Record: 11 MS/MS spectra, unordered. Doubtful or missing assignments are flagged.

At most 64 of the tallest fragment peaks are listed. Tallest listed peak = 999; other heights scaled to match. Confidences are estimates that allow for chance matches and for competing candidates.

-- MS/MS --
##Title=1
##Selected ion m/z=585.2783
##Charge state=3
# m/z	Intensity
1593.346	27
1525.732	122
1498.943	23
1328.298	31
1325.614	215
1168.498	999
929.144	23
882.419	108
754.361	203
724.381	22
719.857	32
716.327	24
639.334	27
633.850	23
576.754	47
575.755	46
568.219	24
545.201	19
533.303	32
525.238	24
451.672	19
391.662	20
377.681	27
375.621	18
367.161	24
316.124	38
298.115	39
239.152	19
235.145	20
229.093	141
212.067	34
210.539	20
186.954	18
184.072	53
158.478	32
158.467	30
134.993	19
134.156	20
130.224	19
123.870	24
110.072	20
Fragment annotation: 639.334 y5, 754.361 y6 +N[+0.9840], 377.681 y6(2+), 882.419 y7 +Q, 1325.614 y11, 719.857 y12(2+) +L, 1525.732 y13 +S, 229.093 b2 +NN, 316.124 b3 +S, 212.067 b2-NH3, 298.115 b3-H2O, 110.072 Imm-H
Peptide call: NNSLSQEVQN[+0.9840]AQHQR
Estimated probability: 0.85
Monoisotopic mass: 1752.8139 Da | Precursor error: -0.5 ppm | Matched intensity: 37% | Taxon: Escherichia coli

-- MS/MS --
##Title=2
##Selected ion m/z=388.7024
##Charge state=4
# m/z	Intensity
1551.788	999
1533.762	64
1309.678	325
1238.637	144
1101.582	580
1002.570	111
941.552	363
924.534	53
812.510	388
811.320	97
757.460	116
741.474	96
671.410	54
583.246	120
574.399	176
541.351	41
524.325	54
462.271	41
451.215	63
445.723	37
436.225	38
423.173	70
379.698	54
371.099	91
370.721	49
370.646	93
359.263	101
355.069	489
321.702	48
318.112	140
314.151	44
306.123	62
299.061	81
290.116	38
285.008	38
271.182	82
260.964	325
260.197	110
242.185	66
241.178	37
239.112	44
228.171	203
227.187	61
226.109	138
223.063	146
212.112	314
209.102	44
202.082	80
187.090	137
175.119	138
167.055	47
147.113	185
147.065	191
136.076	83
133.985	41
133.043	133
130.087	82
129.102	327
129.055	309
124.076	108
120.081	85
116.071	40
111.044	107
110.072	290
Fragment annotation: none
Peptide call: not identified

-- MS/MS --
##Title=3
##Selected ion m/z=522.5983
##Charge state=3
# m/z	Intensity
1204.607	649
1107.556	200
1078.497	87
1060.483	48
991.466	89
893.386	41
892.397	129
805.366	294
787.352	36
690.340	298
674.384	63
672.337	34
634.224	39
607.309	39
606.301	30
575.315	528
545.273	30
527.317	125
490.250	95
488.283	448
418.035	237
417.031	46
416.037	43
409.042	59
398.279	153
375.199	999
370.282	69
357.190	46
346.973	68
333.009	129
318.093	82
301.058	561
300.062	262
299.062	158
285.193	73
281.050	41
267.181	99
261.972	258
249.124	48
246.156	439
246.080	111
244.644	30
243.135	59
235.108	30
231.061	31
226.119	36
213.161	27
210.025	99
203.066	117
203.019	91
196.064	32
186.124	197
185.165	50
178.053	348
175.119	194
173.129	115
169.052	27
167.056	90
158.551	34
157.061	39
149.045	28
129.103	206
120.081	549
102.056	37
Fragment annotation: 175.119 y1 +R, 246.156 y2 +A, 375.199 y3 +E, 488.283 y4 +I, 244.644 y4(2+), 575.315 y5 +S, 690.340 y6 +D, 805.366 y7 +D, 892.397 y8 +S, 186.124 b2 +GK, 285.193 b3 +V, 398.279 b4 +I, 527.317 b5 +E, 674.384 b6 +F, 991.466 b9 +SDD, 1078.497 b10 +S, 357.190 y3-H2O, 672.337 y6-H2O, 787.352 y7-H2O, 267.181 b3-H2O, 1060.483 b10-H2O, 370.282 a4, 185.165 VI-CO internal, 203.066 SD internal, 213.161 VI internal, 231.061 DD internal, 235.108 FS internal, 243.135 IE internal, 318.093 SDD internal, 102.056 Imm-E, 120.081 Imm-F
Peptide call: GKVIEFSDDSIEAR
Estimated probability: 0.99
Monoisotopic mass: 1564.7733 Da | Precursor error: -0.1 ppm | Matched intensity: 56% | Taxon: Escherichia coli

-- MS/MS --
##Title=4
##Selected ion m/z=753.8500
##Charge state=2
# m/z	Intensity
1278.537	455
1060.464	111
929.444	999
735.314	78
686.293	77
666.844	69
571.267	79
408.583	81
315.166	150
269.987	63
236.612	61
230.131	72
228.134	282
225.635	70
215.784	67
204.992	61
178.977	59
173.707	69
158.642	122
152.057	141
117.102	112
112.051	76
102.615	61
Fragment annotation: 929.444 y8, 1060.464 y9 +M, 1278.537 y11 +SM, 228.134 b2 +VQ, 315.166 b3 +S
Peptide call: VQSMMPEC[+57.0215]GIEPK at M+1
Estimated probability: 0.55

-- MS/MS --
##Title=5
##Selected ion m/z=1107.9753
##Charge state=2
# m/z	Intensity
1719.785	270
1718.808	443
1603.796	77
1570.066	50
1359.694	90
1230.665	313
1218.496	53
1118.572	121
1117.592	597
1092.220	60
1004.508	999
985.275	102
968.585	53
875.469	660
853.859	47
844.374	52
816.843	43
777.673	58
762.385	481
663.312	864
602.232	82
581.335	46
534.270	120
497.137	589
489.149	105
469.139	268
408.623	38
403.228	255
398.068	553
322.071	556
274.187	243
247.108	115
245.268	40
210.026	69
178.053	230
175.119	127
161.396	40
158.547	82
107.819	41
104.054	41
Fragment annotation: 175.119 y1 +R, 274.187 y2 +V, 403.228 y3 +E, 534.270 y4 +M, 663.312 y5 +E, 762.385 y6 +V, 875.469 y7 +L, 1004.508 y8 +E, 1117.592 y9 +L, 1230.665 y10 +L, 1603.796 y13 +DEE, 1718.808 y14 +D, 398.068 b3 +C[+47.9847]DM, 497.137 b4 +V, 985.275 b8, 469.139 a4, 489.149 DDEE internal, 104.054 Imm-M
Peptide call: C[+47.9847]DMVDDEELLELVEMEVR
Estimated probability: 0.85
Monoisotopic mass: 2213.9378 Da | Precursor error: -0.8 ppm | Matched intensity: 75% | Taxon: Escherichia coli

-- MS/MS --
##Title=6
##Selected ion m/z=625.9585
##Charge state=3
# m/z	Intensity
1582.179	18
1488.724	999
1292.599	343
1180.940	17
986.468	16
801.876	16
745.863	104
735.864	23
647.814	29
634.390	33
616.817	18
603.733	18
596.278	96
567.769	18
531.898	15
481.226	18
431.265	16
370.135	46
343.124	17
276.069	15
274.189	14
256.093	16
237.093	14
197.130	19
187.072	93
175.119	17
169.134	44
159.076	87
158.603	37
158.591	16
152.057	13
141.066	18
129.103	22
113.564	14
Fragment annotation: 175.119 y1 +R, 431.265 y3 +KQ, 567.769 y9(2+), 596.278 y10(2+) +G, 1292.599 y11 +T, 1488.724 y13 +PV, 801.876 y14(2+) +N, 187.072 b2 +GE, 735.864 y13-H2O(2+), 256.093 b3-H2O, 370.135 b4-H2O, 159.076 a2, 169.134 PV-CO internal, 197.130 PV internal
Peptide call: GESNPVTGNTC[+57.0215]DNVKQR
Estimated probability: 0.99
Monoisotopic mass: 1874.8541 Da | Precursor error: -0.2 ppm | Matched intensity: 80% | Taxon: Escherichia coli

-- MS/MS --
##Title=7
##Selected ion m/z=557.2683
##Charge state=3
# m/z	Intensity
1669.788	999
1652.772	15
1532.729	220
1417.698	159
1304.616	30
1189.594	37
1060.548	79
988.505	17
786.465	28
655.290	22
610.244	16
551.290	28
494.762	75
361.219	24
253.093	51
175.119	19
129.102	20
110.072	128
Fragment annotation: 175.119 y1 +R, 361.219 y3 +SV, 1060.548 y11, 1189.594 y12 +E, 1304.616 y13 +D, 1417.698 y14 +I, 1532.729 y15 +D, 253.093 b2 +HD, 610.244 b5 +IDE, 655.290 b13(2+), 1669.788 precursor, 110.072 Imm-H
Peptide call: HDIDELRGGGGSDSVR
Estimated probability: 0.90
Monoisotopic mass: 1668.7816 Da | Precursor error: +0.9 ppm | Matched intensity: 91% | Taxon: Escherichia coli

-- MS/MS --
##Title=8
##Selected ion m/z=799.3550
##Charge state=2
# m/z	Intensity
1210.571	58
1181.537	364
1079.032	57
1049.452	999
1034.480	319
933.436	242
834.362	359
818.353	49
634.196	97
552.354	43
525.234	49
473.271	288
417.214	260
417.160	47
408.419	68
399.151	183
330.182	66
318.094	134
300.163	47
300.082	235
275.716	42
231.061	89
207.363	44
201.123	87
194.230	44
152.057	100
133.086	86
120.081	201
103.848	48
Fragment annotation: 473.271 y5, 834.362 y8 +MDD, 933.436 y9 +V, 1034.480 y10 +T, 1181.537 y11 +F, 231.061 b2 +DD, 318.094 b3 +S, 417.160 b4 +V, 201.123 y2-NH3, 300.082 b3-H2O, 399.151 b4-H2O, 120.081 Imm-F
Peptide call: DDSVFTVMDDPASAK
Estimated probability: 0.99
Monoisotopic mass: 1596.6978 Da | Precursor error: -1.4 ppm | Matched intensity: 54% | Taxon: Escherichia coli

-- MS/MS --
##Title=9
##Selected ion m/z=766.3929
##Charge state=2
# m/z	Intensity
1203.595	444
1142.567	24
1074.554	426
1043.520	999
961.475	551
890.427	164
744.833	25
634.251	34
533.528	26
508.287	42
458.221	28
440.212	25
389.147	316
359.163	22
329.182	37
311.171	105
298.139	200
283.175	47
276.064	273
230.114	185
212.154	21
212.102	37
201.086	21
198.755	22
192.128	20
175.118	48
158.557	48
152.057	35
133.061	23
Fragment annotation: 175.118 y1 +R, 508.287 y4 +GYL, 890.427 y8, 961.475 y9 +A, 1074.554 y10 +L, 1203.595 y11 +E, 230.114 b3 +GAT, 329.182 b4 +V, 458.221 b5 +E, 212.102 b3-H2O, 311.171 b4-H2O, 440.212 b5-H2O
Peptide call: GATVELAD[-18.0106]GVEGYLR
Estimated probability: 0.55
Close rivals: GATVELADGVE[-18.0106]GYLR [0.35]
The site of the modification is ambiguous.
Taxon: Escherichia coli

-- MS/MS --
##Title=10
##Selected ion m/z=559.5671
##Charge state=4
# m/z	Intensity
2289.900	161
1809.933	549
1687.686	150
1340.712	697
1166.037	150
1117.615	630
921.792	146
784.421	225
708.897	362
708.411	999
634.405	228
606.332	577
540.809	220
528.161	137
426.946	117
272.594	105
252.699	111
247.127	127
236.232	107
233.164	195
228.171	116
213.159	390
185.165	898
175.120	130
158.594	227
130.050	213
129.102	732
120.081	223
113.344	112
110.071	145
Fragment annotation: 175.120 y1 +R, 540.809 y10(2+), 606.332 y11(2+) +M, 1340.712 y12 +E, 784.421 y15(2+) +GGL, 1809.933 y19, 213.159 b2 +IV, 185.165 a2, 1117.615 precursor(2+), 110.071 Imm-H
Peptide call: IVIVGGGAGGLEMATQLGHKLGR at M+1
Estimated probability: 0.90
Monoisotopic mass: 2233.2365 Da | Matched intensity: 49% | Taxon: Escherichia coli

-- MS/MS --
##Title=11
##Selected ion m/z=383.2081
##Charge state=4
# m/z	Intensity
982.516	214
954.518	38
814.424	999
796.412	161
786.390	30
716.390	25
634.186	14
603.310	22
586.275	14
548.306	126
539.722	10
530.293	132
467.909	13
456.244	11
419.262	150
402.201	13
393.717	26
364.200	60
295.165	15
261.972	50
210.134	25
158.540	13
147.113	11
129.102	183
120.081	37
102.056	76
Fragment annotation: 147.113 y1 +K, 419.262 y4 +GSK, 210.134 y4(2+), 548.306 y5 +E, 716.390 y7 +PA, 364.200 b6(2+), 814.424 b7 +S, 456.244 b8(2+) +P, 982.516 b9 +A, 129.102 y1-H2O, 530.293 y5-H2O, 786.390 y8-NH3, 796.412 b7-H2O, 954.518 a9, 402.201 EGSK internal, 102.056 Imm-E
Peptide call: M[+15.9949]RLNT[-18.0106]LSPAEGSKK
Estimated probability: 0.35

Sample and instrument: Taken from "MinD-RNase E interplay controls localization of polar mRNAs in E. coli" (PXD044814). The origin of the sample is Escherichia coli. For digestion, trypsin was used. Spectra were acquired on Q Exactive Plus. Multiply charged fragments may be listed at their singly charged m/z, since the data were charge-deconvoluted.